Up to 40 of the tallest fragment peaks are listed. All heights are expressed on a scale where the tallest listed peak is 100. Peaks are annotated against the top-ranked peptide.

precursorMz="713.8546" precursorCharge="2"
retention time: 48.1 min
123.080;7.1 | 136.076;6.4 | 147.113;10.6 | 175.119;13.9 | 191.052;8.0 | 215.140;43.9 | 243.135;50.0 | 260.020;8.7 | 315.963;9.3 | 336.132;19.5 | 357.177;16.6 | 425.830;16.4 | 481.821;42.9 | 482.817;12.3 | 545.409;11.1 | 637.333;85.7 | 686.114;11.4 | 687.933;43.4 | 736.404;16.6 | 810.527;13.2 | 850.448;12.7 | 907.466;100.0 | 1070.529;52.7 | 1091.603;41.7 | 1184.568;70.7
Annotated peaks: [(175.119, "y1 +R"), (637.333, "y5"), (736.404, "y6 +V"), (850.448, "y7 +N"), (907.466, "y8 +G"), (1070.529, "y9 +Y"), (1184.568, "y10 +N"), (243.135, "b2 +LE"), (357.177, "b3 +N"), (215.140, "a2"), (136.076, "imm(Y)")]
Sequence: LENYGNVFSLDR
Conf.: confident
Calculated mass: 1425.6888 Da | Organism: Homo sapiens

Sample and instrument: Organism(s): Homo sapiens. Frag. method: HCD.